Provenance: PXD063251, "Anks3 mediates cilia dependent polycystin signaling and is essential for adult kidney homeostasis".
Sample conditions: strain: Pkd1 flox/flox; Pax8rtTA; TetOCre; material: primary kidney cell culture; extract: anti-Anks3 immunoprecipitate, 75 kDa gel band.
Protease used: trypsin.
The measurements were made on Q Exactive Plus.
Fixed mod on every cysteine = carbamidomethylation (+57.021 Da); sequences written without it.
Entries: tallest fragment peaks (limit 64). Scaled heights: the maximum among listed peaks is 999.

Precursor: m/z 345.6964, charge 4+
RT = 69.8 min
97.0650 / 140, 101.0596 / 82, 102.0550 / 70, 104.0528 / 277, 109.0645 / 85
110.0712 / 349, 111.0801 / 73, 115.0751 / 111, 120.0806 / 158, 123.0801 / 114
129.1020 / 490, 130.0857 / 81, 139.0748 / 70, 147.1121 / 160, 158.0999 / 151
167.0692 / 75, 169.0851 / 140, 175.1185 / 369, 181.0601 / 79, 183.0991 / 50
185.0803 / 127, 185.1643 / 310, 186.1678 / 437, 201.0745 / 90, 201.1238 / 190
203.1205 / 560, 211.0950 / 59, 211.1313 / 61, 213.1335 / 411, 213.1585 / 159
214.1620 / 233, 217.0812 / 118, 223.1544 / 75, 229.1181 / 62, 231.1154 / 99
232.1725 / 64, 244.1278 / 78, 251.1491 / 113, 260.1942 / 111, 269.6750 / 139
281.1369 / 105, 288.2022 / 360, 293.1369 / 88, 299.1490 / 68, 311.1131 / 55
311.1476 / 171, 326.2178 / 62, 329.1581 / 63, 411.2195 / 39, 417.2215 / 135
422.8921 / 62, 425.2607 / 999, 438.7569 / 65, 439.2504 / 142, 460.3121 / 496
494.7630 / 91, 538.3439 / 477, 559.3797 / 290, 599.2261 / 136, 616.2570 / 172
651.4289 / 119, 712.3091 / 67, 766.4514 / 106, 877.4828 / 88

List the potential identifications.
1. IKDEQDLLHIR, near certain, 99%

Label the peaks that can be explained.
y1 175.1185, y2 288.2022, y3 425.2607, y3²⁺ 213.1335, y4 538.3439, y4²⁺ 269.6750, y5 651.4289, y5²⁺ 326.2178, y6 766.4514, y10³⁺ 422.8921, y7-NH3 877.4828, y7-H2O²⁺ 438.7569, y7-NH3²⁺ 439.2504, b5-NH3²⁺ 299.1490, b6-NH3 712.3091, imm(E) 102.0550, imm(H) 110.0712

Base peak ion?
Ion: y3. m/z: 425.2607. Corresponds to the last 3 residues (HIR), charge 1+.

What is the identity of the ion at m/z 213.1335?
You are looking at y3²⁺ at m/z 213.1335, which corresponds to the last 3 residues (HIR), charge 2+.

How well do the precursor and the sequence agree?
The deviation from the calculated m/z of 345.6965 is -0.3 ppm.

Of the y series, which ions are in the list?
y1, y2, y3, y4, y5, y6 and y10.